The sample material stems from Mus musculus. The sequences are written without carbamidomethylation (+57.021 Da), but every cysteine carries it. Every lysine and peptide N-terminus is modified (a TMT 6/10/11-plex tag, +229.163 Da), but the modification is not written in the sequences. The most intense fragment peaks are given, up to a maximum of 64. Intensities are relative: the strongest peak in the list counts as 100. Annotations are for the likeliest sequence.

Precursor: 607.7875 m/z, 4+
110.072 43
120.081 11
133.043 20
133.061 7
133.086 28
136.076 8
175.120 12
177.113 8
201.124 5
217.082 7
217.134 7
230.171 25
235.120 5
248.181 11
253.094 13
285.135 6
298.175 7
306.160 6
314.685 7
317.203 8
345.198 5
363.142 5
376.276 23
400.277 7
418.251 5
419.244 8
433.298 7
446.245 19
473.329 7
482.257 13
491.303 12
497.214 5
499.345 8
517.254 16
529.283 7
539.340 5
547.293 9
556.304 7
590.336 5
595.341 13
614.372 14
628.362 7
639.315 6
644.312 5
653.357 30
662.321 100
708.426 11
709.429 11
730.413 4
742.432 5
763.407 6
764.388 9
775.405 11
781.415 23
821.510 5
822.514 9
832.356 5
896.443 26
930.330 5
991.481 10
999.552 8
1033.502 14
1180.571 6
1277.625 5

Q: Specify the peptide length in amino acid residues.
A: Number of residues: 18.

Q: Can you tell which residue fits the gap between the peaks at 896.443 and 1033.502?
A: The match is histidine (H): gap 137.059, residue mass 137.059.

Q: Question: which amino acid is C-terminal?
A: Arginine, R.

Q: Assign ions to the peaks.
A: {"110.072": "imm H", "120.081": "imm F", "133.043": "imm C(cam)", "175.120": "y1", "217.082": "int(TN[Deamidated])", "230.171": "whole tag", "235.120": "int(PH)", "253.094": "int(HD)", "285.135": "int(FH)", "306.160": "y2", "317.203": "b1", "418.251": "a2", "419.244": "y3", "446.245": "b2", "497.214": "int(PFHD)", "517.254": "y8 2+", "529.283": "b3-H2O", "547.293": "b3", "556.304": "y4", "639.315": "y10 2+", "644.312": "b4-H2O", "653.357": "y5", "662.321": "b4", "764.388": "y6-NH3", "775.405": "b5", "781.415": "y6", "896.443": "y7", "991.481": "b7", "1033.502": "y8", "1180.571": "y9", "1277.625": "y10"}

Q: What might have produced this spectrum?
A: SQ[Deamidated]TN[Deamidated]LTDCPFHDQPHLMR (confidence 99%)

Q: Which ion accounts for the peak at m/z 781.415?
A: The ion observed at m/z 781.415 is y6. It represents the last 6 residues (QPHLMR), charge 1+.

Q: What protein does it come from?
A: Cystatin-C (Cst3, P21460), residues 96 to 113.